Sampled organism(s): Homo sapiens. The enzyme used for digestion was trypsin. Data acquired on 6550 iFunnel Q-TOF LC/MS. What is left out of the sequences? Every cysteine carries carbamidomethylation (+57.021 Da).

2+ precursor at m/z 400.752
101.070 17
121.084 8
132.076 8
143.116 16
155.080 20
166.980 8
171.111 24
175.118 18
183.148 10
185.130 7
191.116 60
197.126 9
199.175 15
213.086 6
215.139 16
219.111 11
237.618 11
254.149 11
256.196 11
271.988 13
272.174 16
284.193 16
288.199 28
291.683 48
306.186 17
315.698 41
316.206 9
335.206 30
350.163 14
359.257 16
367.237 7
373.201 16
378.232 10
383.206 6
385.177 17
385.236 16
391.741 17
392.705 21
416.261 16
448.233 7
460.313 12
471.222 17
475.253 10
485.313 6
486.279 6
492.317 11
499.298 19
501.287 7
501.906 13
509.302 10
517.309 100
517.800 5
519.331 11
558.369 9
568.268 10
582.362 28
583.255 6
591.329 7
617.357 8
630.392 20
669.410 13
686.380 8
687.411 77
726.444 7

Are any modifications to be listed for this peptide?
Nope.

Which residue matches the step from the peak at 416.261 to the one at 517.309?
Gap: 101.048 | Match: threonine (T) | Residue mass: 101.048

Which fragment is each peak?
175.118 (y1 +R), 288.199 (y2 +L), 416.261 (y3 +Q), 517.309 (y4 +T), 630.392 (y5 +I), 315.698 (y5++), 687.411 (y6 +G), 171.111 (b2 +LG), 284.193 (b3 +I), 385.236 (b4 +T), 499.298 (y4-H2O), 669.410 (y6-H2O), 335.206 (y6-H2O++), 367.237 (b4-H2O), 143.116 (a2), 256.196 (a3), 391.741 (p-H2O++), 197.126 (int(IT-H2O)), 215.139 (int(IT)), 101.070 (imm(Q))

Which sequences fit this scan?
LGITQLR - near certain, 99%

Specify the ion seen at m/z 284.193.
At m/z 284.193: b3, corresponding to the first 3 residues (LGI), charge 1+.